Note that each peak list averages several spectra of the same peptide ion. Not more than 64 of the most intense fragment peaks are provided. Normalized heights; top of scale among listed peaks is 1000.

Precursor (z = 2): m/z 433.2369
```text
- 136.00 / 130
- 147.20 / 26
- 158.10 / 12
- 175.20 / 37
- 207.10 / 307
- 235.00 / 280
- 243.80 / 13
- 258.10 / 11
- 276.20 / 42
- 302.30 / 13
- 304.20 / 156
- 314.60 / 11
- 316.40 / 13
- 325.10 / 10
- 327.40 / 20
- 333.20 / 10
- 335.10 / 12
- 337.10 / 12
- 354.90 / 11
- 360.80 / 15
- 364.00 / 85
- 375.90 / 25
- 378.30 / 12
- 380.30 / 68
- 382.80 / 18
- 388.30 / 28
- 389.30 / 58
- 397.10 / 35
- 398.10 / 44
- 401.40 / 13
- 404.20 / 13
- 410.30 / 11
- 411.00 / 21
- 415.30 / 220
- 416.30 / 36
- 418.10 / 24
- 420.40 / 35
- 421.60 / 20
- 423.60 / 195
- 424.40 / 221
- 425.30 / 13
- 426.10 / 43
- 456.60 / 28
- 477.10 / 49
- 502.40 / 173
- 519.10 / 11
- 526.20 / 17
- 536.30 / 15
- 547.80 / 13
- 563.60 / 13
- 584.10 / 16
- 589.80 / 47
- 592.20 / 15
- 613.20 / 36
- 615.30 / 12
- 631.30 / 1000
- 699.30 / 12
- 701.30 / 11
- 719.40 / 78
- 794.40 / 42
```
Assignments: 147.20 y1 | 276.20 y2 | 389.30 y3 | 502.40 y4 | 631.30 y5 | 794.40 y6 | 235.00 b2 | 364.00 b3 | 477.10 b4 | 719.40 b6 | 613.20 y5-H2O | 207.10 a2 | 424.40 precursor-H2O++ | 136.00 immonium Y
Likeliest peptide: AYEIIEK (99%)
Modifications: none
Explained intensity: 64%
Cleavages seen: 6 of 6
Species: Schizosaccharomyces pombe
Residues whose order the peaks leave open: none

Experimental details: The sample was obtained from Schizosaccharomyces pombe. Spectra were acquired by CID fragmentation. Fragment masses are of low resolution, good to about 0.5 m/z.